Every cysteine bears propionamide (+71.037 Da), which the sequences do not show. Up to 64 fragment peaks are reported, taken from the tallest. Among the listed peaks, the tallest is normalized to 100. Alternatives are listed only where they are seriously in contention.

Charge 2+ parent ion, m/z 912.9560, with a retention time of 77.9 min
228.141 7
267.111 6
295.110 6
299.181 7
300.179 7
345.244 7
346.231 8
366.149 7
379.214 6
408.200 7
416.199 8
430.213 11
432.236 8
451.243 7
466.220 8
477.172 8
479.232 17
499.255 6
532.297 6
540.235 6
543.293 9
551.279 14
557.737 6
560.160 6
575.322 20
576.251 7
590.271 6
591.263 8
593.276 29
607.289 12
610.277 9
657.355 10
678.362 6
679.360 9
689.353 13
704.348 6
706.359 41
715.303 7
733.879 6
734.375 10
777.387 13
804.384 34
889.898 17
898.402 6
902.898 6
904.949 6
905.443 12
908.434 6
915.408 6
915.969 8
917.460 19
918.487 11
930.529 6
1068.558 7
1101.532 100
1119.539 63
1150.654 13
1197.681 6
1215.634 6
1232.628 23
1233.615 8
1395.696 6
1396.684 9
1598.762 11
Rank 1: VQAMYIW[+15.9949]IDGTGEGLR 40%
Observed mass: 1823.897 Da
Fragment ions: 295.110 -> MY internal | 366.149 -> AMY internal | 430.213 -> b4 | 479.232 -> YIW[+15.9949] internal | 551.279 -> y10-H2O^2 | 576.251 -> b5-NH3 | 593.276 -> b5 | 678.362 -> a6 | 689.353 -> y7 | 706.359 -> b6 | 804.384 -> y8 | 908.434 -> b7 | 917.460 -> y9 | 1101.532 -> y10-H2O | 1119.539 -> y10 | 1232.628 -> y11 | 1395.696 -> y12

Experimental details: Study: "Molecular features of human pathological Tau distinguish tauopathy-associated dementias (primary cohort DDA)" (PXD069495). The analysed material came from Homo sapiens. The sample: material: cerebral cortex; clinical group: chronic traumatic encephalopathy; extract: sarkosyl-insoluble fraction. Digestion of the proteins employed trypsin. The mass spectrometer used for acquisition was timsTOF Pro.